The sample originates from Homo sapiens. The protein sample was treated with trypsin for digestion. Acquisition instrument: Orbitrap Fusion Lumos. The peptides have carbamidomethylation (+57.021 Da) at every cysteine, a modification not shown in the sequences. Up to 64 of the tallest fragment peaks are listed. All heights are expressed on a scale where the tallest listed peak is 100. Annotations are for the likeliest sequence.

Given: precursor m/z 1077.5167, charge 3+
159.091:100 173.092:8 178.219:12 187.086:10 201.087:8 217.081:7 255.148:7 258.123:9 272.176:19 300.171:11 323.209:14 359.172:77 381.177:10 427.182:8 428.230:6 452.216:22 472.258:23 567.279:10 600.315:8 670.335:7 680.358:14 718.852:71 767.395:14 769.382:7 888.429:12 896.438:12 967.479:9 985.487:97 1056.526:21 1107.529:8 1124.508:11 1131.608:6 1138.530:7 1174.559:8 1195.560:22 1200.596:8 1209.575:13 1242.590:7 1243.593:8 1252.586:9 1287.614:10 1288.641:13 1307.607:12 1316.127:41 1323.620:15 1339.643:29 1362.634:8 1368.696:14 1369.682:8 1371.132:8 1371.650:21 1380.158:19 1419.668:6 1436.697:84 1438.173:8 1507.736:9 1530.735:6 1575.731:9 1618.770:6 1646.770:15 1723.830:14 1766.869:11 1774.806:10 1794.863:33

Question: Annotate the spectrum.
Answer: 888.429 is y8, 985.487 is y9 +P, 1056.526 is y10 +A, 1242.590 is y12 +GE, 1339.643 is y13 +P, 1436.697 is y14 +P, 718.852 is y14(2+), 1507.736 is y15 +A, 1209.575 is y23(2+), 1287.614 is y25(2+) +GV, 1316.127 is y26(2+) +G, 1380.158 is y27(2+) +Q, 173.092 is b2 +TA, 359.172 is b3 +W, 472.258 is b4 +L, 600.315 is b5 +Q, 1200.596 is b11, 1368.696 is b13 +PA, 1723.830 is b16 +PEE, 1794.863 is b17 +A, 201.087 is y2-18, 967.479 is y9-18, 1419.668 is y14-17, 1618.770 is y16-18, 1307.607 is y26-17(2+), 1371.650 is y27-17(2+), 1766.869 is a17, 217.081 is int(SE), 258.123 is int(AW), 272.176 is int(WL-28), 300.171 is int(WL), 323.209 is int(PPK), 381.177 is int(PPGE), 427.182 is int(APEE), 428.230 is int(WLQ), 452.216 is int(PPGEA), 567.279 is int(PPKED), 159.091 is imm W, 1243.593 is y12 13C

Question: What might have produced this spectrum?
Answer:
1) TAWLQGGVACRPAPEEAPPGEAPPKEDLSEA | very strong

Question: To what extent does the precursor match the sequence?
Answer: The error is -2.1 ppm, given a calculated m/z of 1077.5189.

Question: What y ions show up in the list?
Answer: y8, y9, y10, y12, y13, y14, y15, y23, y25, y26 and y27.